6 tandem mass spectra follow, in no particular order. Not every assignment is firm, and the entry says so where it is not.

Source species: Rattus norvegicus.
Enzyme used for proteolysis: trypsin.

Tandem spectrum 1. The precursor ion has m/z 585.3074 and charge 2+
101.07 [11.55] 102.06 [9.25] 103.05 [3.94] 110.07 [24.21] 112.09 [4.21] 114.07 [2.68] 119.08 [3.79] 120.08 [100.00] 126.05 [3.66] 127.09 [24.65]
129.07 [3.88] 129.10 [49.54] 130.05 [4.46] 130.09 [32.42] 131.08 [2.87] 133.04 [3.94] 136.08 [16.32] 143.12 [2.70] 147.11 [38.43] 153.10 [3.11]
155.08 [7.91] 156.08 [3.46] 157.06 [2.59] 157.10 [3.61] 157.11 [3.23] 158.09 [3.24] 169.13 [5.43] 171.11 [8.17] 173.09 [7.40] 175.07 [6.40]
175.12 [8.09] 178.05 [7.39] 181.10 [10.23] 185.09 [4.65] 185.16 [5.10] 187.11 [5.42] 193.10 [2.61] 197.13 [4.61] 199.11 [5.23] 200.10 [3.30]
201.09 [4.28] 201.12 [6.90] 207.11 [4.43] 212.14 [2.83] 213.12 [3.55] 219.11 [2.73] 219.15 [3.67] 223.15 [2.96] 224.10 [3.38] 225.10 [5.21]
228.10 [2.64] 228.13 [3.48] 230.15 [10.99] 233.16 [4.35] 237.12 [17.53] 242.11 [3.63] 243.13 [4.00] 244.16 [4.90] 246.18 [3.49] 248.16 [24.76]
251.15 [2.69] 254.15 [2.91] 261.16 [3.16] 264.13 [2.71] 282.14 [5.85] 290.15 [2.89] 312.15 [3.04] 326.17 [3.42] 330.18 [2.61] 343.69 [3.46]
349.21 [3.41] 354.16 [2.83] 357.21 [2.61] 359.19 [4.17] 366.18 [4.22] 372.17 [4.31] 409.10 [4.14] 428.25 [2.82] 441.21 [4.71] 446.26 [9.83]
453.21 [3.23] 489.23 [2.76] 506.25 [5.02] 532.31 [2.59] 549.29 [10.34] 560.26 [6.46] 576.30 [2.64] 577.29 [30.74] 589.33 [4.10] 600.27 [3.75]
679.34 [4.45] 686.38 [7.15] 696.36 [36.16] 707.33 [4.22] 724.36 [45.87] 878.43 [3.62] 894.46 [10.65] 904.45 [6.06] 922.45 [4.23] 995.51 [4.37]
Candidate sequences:
1. RMFAAFPTTK [99%]
Ion assignments: {"120.08": "F immonium", "129.10": "y1-H2O", "724.36": "b6", "147.11": "y1", "696.36": "a6", "130.09": "y1-NH3", "577.29": "b5", "248.16": "y2", "230.15": "y2-H2O", "894.46": "a8", "549.29": "a5", "446.26": "y4", "560.26": "b5-NH3", "904.45": "b8-H2O", "506.25": "b4", "995.51": "y9-H2O", "922.45": "b8", "707.33": "b6-NH3", "112.09": "R-NH3 immonium", "349.21": "y3", "428.25": "y4-H2O", "489.23": "b4-NH3", "576.30": "prec-H2O++"}

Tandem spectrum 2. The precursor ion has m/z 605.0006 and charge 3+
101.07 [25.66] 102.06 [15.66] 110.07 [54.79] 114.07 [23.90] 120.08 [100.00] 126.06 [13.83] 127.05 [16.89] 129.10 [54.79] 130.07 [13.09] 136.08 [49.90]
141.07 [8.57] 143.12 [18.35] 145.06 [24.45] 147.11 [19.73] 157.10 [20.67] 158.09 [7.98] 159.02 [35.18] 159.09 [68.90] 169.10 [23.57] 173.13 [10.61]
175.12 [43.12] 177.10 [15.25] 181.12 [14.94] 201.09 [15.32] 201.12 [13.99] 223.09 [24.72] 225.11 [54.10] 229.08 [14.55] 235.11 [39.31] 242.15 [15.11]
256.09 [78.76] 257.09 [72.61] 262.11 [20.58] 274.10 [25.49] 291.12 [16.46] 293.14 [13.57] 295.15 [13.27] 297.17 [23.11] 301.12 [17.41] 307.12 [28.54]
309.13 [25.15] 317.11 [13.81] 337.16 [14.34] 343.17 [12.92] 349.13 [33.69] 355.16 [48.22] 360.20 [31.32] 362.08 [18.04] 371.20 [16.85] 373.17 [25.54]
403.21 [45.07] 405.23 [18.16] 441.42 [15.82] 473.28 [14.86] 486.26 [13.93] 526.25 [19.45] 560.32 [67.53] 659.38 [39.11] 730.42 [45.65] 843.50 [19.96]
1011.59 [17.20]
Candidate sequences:
1. [+57.0215]-DTVLTQSPALAVSLGQR [70%]
Ion assignments: {"256.09": "b2-H2O", "560.32": "y5", "355.16": "b3-H2O", "730.42": "y7", "175.12": "y1", "659.38": "y6", "360.20": "y3", "101.07": "Q immonium", "373.17": "b3", "274.10": "b2", "145.06": "a1", "843.50": "y8", "1011.59": "y10", "473.28": "y4", "486.26": "b4", "343.17": "y3-NH3", "158.09": "y1-NH3"}

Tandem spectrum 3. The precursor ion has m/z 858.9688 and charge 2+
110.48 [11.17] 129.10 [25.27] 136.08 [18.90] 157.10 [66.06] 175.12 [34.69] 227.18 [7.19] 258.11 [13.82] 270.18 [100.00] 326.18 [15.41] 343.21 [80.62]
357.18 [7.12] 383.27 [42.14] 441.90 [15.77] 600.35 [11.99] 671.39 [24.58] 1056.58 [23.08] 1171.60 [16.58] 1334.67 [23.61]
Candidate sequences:
1. [+43.0058]-LLIYEGSNLASGIPAR [90%]
Ion assignments: {"270.18": "b2", "343.21": "y3", "157.10": "b1", "383.27": "b3", "175.12": "y1", "129.10": "a1", "671.39": "y7", "1334.67": "y13", "136.08": "Y immonium", "1171.60": "y12", "326.18": "y3-NH3", "600.35": "y6", "227.18": "int LI"}

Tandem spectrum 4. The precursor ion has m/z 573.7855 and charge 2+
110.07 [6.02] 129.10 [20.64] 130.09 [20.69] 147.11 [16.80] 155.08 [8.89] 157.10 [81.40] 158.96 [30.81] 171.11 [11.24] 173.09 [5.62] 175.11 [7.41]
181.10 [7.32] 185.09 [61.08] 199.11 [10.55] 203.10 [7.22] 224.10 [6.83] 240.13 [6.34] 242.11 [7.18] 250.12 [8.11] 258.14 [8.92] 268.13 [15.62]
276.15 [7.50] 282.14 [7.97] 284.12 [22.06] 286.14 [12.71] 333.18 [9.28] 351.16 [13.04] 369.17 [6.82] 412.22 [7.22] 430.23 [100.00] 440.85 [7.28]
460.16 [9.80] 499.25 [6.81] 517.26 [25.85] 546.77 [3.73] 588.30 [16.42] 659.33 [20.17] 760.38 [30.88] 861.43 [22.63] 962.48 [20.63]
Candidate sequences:
1. SPTTTAASPGEK [99%]
Ion assignments: {"430.23": "y4", "157.10": "a2", "185.09": "b2", "760.38": "y8", "517.26": "y5", "861.43": "y9", "284.12": "int PGE", "130.09": "y1-NH3", "129.10": "y1-H2O", "962.48": "y10", "659.33": "y7", "147.11": "y1", "588.30": "y6", "268.13": "b3-H2O", "286.14": "b3", "171.11": "int PT-CO", "199.11": "int PT", "333.18": "y3", "258.14": "a3", "155.08": "int PG", "276.15": "y2", "175.11": "int TT-CO", "181.10": "int PT-H2O", "203.10": "int TT", "412.22": "y4-H2O", "242.11": "int SPG", "224.10": "int SPG-H2O", "369.17": "b4-H2O", "499.25": "y5-H2O", "173.09": "int TA"}

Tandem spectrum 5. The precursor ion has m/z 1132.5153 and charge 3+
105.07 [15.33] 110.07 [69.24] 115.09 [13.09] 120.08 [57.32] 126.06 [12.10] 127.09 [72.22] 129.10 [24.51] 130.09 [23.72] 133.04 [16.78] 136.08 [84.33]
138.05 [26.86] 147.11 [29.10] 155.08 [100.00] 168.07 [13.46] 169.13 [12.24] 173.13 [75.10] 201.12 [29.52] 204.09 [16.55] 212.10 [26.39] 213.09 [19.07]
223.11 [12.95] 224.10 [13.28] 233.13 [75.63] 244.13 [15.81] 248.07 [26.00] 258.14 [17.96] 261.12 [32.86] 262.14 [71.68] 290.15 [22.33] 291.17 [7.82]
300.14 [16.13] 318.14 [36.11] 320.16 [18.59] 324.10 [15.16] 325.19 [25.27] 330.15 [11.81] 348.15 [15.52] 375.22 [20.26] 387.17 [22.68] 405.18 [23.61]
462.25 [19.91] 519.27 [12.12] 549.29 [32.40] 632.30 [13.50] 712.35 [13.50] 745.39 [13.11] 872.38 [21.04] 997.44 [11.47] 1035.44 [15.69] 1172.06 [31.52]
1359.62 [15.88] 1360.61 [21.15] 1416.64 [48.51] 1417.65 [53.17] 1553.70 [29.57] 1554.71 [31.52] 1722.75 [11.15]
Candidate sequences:
1. SLGPYSC[+57.0215]SSNGPN[+0.9840]LFFIHGPNLYC[+57.0215]YSSIDK [50%]
2. SLGPYSC[+57.0215]SSN[+0.9840]GPNLFFIHGPNLYC[+57.0215]YSSIDK [30%]
Ion assignments for the first candidate: {"155.08": "int GP", "136.08": "Y immonium", "233.13": "int PY-CO", "173.13": "a2", "127.09": "int GP-CO", "262.14": "y2", "110.07": "H immonium", "120.08": "F immonium", "1417.65": "y12 M+1", "1416.64": "y12", "318.14": "int GPY", "261.12": "int PY", "549.29": "y5", "1172.06": "y20++", "1554.71": "y13 M+1", "1553.70": "y13", "201.12": "b2", "147.11": "y1", "212.10": "int PN", "248.07": "int SC[+57.0215]", "325.19": "int PNL", "129.10": "y1-H2O", "130.09": "y1-NH3", "405.18": "int GPYS", "1360.61": "y11 M+1", "872.38": "y7", "375.22": "y3", "462.25": "y4", "213.09": "int PN[+0.9840]", "258.14": "b3", "133.04": "C(cam) immonium", "1359.62": "y11", "244.13": "y2-H2O", "1035.44": "y8", "348.15": "int PYS", "324.10": "int YC[+57.0215]", "712.35": "y6", "330.15": "int PYS-H2O"}

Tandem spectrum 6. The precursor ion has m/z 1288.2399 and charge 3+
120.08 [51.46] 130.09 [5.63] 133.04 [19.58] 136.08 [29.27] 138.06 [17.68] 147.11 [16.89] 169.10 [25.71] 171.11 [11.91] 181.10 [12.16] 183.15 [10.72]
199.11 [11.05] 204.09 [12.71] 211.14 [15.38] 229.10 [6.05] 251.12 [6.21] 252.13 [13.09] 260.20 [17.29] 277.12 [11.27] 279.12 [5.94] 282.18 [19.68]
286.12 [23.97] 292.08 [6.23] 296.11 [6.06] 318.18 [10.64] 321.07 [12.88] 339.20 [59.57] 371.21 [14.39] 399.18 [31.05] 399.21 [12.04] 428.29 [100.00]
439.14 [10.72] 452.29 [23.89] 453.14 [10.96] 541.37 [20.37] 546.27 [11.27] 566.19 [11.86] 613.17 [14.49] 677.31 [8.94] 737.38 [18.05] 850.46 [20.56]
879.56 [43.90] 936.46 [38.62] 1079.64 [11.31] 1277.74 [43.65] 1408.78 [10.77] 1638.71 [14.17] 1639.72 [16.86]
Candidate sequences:
1. FEEC[+57.0215]C[+57.0215]YETTPMGIFMC[+57.0215]SYFMPTAEPLQLPAIK via the M+1 peak [90%]
Ion assignments: {"428.29": "y4", "339.20": "int PLQ", "120.08": "F immonium", "879.56": "y8", "1277.74": "y12", "399.18": "int PTAE", "136.08": "Y immonium", "169.10": "int PA", "286.12": "int PMG", "452.29": "int PLQL", "541.37": "y5", "282.18": "int LPA", "133.04": "C(cam) immonium", "260.20": "y2", "147.11": "y1", "211.14": "int PL", "613.17": "int EC[+57.0215]C[+57.0215]Y", "321.07": "int C[+57.0215]C[+57.0215]", "181.10": "int TP-H2O", "399.21": "int PMGI", "171.11": "int GI", "566.19": "b4", "1079.64": "y10", "277.12": "b2", "546.27": "int PMGIF", "199.11": "int TP", "453.14": "int C[+57.0215]YE", "1408.78": "y13", "183.15": "int PL-CO", "439.14": "int FMC[+57.0215]", "318.18": "int GIF", "677.31": "int PMGIFM", "292.08": "int MC[+57.0215]", "251.12": "int FM-CO", "229.10": "int PM", "279.12": "int FM", "130.09": "y1-NH3"}